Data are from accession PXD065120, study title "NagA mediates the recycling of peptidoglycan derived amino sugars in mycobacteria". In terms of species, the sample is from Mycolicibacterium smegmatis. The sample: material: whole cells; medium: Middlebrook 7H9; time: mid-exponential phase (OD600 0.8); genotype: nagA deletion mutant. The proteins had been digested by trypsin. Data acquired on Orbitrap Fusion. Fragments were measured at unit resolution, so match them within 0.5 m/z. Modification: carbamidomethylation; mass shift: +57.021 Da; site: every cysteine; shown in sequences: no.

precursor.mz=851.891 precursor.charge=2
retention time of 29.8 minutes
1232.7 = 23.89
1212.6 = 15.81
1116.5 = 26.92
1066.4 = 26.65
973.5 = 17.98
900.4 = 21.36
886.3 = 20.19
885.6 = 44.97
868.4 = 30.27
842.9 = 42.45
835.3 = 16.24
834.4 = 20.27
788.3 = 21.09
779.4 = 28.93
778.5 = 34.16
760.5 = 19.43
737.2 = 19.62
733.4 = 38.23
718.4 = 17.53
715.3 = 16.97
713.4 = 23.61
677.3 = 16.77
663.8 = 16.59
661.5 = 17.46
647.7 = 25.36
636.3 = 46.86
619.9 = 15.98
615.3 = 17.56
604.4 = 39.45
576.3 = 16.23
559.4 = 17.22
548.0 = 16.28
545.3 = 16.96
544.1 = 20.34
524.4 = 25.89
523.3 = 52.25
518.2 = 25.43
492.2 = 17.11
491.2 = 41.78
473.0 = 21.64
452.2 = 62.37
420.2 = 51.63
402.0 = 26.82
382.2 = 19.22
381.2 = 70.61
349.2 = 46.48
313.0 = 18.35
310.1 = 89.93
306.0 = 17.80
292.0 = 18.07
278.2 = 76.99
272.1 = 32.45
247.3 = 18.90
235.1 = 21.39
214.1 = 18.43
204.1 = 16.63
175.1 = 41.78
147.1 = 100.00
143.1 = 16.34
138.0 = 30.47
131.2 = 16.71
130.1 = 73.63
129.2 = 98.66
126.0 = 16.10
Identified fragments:
147.1 y1
129.2 y1-H2O
278.2 a3
523.3 y4
636.3 y5
842.9 p-H2O^2+
900.4 y7
306.0 b3
ID: GM(ox)TPEDRTYLNFDK (confidence 0.99)
Mods: oxidation on M2
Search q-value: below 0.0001
Protein: cytochrome-c oxidase (ctaC, I7GD63)
Location: 187-200
Neutral mass: 1701.767 Da